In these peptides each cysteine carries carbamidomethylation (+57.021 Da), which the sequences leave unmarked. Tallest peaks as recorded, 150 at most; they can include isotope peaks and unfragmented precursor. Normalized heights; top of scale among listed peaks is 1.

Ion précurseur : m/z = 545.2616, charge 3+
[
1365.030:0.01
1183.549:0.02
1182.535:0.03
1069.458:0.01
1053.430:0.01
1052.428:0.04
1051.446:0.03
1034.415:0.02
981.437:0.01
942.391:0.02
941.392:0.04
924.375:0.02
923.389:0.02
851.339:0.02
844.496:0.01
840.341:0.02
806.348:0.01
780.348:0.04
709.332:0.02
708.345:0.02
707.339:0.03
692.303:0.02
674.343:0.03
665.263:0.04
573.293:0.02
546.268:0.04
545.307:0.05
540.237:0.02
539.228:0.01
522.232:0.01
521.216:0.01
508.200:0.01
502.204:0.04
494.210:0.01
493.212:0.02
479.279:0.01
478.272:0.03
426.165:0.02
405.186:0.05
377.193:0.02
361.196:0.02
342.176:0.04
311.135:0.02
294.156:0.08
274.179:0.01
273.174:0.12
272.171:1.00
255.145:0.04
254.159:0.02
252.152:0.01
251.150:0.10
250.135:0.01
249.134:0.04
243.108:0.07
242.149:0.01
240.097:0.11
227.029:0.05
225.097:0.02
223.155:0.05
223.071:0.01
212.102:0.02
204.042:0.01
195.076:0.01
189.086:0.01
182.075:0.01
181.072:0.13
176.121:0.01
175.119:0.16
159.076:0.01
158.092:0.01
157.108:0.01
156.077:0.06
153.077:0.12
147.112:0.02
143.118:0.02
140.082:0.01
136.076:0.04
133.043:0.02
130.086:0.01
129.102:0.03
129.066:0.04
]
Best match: [Carbamyl]-HLQTGENHTSVDPR, fairly confident, 85%
Elemental formula: C66H104N24O25
Calculated mass: 1632.7604 Da
Error: +1.5 ppm
Matched intensity: 54%
Cleavages seen: 7 of 13
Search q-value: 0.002
Protein match: Pre-mRNA-processing factor 6 (PRPF6, O94906)
Taxon: Homo sapiens
Neutral mass: 1632.763 Da
Order not fixed by the main ion series: Q3-E6, N7-H8, S10-D12
Fragment annotation:
y1 175.119
y2 272.171
y5 573.293
y6 674.343
b1 181.072
b2 294.156
b6 709.332
y1-H2O 157.108
y1-NH3 158.092
y2-H2O 254.159
y2-NH3 255.145
b3-NH3 405.186
b6-NH3 692.303
b7-NH3 806.348
b9-H2O++ 522.232
a1 153.077
int TG 159.076
int TS 189.086
int LQ 242.149
y1 isotope 176.121
b1 isotope 182.075
y2 isotope 273.174
y2 2nd isotope 274.179

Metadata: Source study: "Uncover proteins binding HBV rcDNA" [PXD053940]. Biological source: Homo sapiens. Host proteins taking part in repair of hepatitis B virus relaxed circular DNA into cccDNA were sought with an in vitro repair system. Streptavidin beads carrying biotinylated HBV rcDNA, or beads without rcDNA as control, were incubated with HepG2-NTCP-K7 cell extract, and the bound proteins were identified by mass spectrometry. Experimental condition: strain: HepG2-NTCP-K7; material: cell extract; time: 5 min; extract: streptavidin bead pull-down, urea elution. For digestion, trypsin was used. Spectra were recorded on Orbitrap Exploris 480 using HCD fragmentation.